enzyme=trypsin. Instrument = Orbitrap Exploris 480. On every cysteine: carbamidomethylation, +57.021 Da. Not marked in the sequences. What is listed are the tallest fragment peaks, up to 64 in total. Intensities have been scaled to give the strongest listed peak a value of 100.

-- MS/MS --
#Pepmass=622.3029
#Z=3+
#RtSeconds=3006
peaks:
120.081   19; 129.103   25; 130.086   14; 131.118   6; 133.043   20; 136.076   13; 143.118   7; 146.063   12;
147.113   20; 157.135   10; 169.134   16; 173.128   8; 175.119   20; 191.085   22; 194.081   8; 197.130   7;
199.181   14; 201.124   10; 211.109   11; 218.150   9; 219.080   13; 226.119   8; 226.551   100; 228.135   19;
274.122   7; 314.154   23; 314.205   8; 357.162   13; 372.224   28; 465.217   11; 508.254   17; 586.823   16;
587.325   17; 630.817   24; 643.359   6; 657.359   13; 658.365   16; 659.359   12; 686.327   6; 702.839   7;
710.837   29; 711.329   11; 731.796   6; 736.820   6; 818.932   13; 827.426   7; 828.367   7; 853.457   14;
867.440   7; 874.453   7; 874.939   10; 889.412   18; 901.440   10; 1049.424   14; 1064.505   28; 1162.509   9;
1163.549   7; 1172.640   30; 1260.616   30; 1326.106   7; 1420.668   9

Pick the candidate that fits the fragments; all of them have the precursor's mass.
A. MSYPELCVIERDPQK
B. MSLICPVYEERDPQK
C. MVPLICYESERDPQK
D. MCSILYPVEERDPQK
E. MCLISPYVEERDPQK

B, MSLICPVYEERDPQK. A count of matched b and y ions gives 5 for A, 12 for B, 4 for C, 7 for D and 8 for E.

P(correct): 99%
Explained peaks:
1260.616	y10
710.837	y11++
372.224	y3
1064.505	y8
129.103	y1-H2O
630.817	y10++
314.154	b3-H2O
191.085	a2
147.113	y1
133.043	imm C(cam)
130.086	y1-NH3
219.080	b2
357.162	int. CPV
136.076	imm Y
901.440	y7
1420.668	y11
867.440	y14++
1163.549	y9
643.359	y5